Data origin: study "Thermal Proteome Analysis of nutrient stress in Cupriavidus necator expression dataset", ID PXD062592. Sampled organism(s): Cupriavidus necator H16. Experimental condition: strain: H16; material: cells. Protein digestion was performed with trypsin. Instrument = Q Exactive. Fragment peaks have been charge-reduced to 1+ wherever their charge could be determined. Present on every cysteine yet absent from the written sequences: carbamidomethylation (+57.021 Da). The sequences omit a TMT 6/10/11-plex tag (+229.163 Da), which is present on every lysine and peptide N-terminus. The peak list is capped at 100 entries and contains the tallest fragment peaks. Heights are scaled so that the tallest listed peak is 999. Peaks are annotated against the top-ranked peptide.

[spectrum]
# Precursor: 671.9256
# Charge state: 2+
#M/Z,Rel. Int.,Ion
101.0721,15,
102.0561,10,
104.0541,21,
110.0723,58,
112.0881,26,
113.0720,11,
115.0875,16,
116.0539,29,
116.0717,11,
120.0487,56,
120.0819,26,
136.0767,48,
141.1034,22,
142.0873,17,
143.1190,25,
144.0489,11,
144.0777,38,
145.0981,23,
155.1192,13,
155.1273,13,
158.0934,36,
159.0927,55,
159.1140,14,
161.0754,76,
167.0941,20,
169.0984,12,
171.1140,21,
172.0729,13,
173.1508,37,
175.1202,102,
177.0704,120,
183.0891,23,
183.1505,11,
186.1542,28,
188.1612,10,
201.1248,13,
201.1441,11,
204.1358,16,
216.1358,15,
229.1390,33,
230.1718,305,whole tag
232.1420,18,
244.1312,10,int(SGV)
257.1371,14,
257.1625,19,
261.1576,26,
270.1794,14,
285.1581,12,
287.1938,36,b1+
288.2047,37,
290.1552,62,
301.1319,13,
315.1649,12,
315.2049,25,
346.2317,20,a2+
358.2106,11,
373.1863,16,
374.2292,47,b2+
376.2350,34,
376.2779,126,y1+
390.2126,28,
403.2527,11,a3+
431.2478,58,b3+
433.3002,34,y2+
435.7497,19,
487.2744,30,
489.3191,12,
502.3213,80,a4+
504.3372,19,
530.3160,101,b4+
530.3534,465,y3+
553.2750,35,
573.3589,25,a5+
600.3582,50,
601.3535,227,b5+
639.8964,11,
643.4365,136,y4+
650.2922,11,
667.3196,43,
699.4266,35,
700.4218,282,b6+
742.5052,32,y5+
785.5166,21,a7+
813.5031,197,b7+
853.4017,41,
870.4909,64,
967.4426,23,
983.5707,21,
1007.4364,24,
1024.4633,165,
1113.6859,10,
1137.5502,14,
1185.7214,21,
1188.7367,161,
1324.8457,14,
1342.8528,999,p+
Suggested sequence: GSGVAVLPGK [0.99]
Mods: only the fixed ones | Formula: C55[13C]8H109N13[15N]2O16 | Theoretical neutral mass: 1341.8386 Da | Matched intensity: 58% | Cleavages seen: 9 of 9 | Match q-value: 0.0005 | Source protein: DNA topoisomerase 4 subunit B (parE, Q0K8C2) | Position in protein: 411-420 | Order not fixed by the main ion series: none